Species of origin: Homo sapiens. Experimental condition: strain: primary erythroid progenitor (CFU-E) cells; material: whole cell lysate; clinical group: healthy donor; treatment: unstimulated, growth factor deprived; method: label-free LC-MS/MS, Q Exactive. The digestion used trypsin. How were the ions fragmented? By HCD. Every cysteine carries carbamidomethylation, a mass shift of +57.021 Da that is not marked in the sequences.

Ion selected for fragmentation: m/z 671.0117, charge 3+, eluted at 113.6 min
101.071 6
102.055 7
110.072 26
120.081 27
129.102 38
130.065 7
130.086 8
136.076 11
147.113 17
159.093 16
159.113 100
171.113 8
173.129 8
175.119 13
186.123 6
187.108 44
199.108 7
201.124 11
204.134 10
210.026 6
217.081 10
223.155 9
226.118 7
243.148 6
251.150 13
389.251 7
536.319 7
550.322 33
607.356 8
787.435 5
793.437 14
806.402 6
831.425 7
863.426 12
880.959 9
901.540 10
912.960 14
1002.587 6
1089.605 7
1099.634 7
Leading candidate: SVVNM[+15.9949]EWDKIWAFNKK
Assignment confidence: very strong
Mods: oxidation on M5
Molecular formula: C93H139N23O25S
Calculated mass: 2010.0033 Da
Matched intensity: 59%
Cleavages seen: 8 of 15
Protein's organism: Homo sapiens
Observed mass: 2010.013 Da
Order not shown by the fragments: S1-V2, M5-I10, N14-K15
Marked peaks:
  147.113 y1
  389.251 y3
  536.319 y4
  607.356 y5
  793.437 y6
  806.402 y12²⁺
  863.426 y13²⁺
  912.960 y14²⁺
  187.108 b2
  129.102 y1-H2O
  130.086 y1-NH3
  831.425 y13-CH4SO²⁺
  880.959 y14-CH4SO²⁺
  159.113 a2
  102.055 imm. E
  120.081 imm. F
  159.093 imm. W